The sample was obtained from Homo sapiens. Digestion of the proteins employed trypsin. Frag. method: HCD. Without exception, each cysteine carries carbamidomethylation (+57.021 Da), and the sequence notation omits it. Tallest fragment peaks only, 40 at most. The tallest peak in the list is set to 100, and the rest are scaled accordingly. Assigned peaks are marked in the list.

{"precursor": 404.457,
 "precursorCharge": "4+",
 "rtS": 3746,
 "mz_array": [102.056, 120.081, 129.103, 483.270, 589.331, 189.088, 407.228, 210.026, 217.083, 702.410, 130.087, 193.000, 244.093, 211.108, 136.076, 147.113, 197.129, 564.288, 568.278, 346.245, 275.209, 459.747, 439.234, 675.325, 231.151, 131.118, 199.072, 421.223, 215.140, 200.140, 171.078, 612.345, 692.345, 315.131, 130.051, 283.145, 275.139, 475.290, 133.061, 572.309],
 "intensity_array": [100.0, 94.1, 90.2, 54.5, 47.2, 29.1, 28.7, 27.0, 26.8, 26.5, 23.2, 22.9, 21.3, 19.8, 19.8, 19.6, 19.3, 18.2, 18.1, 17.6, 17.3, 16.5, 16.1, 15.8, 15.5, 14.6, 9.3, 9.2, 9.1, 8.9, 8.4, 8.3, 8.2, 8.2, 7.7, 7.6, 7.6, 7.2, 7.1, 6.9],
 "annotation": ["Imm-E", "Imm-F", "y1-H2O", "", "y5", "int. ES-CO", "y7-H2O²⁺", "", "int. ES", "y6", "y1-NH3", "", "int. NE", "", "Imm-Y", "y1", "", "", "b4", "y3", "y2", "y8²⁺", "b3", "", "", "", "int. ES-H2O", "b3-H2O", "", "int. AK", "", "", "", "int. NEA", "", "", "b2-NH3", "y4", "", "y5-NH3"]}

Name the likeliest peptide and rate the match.
KYFEESEINEAKK [99%]

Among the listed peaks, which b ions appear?
b3 and b4.

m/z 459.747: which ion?
Identity of m/z 459.747: y8²⁺ - the last 8 residues (SEINEAKK), charge 2+.

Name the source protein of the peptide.
Sterile alpha motif domain-containing protein 9-like (SAMD9L, Q8IVG5), residues 270 to 282.

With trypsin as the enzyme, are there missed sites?
2, located after K1 and K12.